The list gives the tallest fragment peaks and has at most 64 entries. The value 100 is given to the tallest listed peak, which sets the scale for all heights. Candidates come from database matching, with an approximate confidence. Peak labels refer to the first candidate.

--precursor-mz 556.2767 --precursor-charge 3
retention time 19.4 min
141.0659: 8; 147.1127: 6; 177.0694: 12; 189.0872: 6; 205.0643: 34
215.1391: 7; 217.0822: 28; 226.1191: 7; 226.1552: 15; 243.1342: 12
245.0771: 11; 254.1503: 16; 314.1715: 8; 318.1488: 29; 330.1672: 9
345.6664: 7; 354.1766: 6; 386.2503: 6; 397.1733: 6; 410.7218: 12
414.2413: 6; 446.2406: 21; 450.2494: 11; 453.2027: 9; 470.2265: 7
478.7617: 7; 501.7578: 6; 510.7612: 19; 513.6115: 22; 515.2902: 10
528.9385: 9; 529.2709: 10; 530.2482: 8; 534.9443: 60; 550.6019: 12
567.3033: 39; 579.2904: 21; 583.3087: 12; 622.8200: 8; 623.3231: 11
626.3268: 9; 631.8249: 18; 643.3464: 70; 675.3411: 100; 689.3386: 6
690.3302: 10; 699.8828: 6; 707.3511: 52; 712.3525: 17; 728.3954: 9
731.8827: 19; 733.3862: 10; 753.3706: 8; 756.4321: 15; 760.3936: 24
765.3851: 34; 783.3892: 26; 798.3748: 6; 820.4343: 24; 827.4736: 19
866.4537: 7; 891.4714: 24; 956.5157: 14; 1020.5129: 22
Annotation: 147.1127 [y1], 450.2494 [y3], 579.2904 [y4], 707.3511 [y5], 354.1766 [y5^2+], 820.4343 [y6], 410.7218 [y6^2+], 891.4714 [y7], 446.2406 [y7^2+], 1020.5129 [y8], 510.7612 [y8^2+], 567.3033 [y9^2+], 631.8249 [y10^2+], 675.3411 [y11^2+], 731.8827 [y12^2+], 760.3936 [y13^2+], 205.0643 [b2], 318.1488 [b3], 386.2503 [y3-CH4SO], 515.2902 [y4-CH4SO], 689.3386 [y5-H2O], 690.3302 [y5-NH3], 345.6664 [y5-NH3^2+], 756.4321 [y6-CH4SO], 827.4736 [y7-CH4SO], 414.2413 [y7-CH4SO^2+], 956.5157 [y8-CH4SO], 478.7617 [y8-CH4SO^2+], 501.7578 [y8-H2O^2+], 622.8200 [y10-H2O^2+], 699.8828 [y12-CH4SO^2+], 728.3954 [y13-CH4SO^2+], 141.0659 [b2-CH4SO], 254.1503 [b3-CH4SO], 470.2265 [b5-CH4SO], 583.3087 [b6-CH4SO], 712.3525 [b7-CH4SO], 783.3892 [b8-CH4SO], 177.0694 [a2], 534.9443 [precursor-CH4SO^3+], 550.6019 [precursor-NH3^3+], 189.0872 [internal SE-CO], 215.1391 [internal EI-CO], 217.0822 [internal SE], 243.1342 [internal EI], 314.1715 [internal IEA], 330.1672 [internal LSE], 623.3231 [y10-H2O^2+ iso1]
Sequence: M[Oxidation]GLSEIEAIQEM[Oxidation]RK [very strong]
Modified residues: oxidation on M1 and oxidation on M12
Neutral mass: 1665.808 Da

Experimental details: For digestion, trypsin was used. Spectra from LTQ Orbitrap Velos, fragmentation method HCD.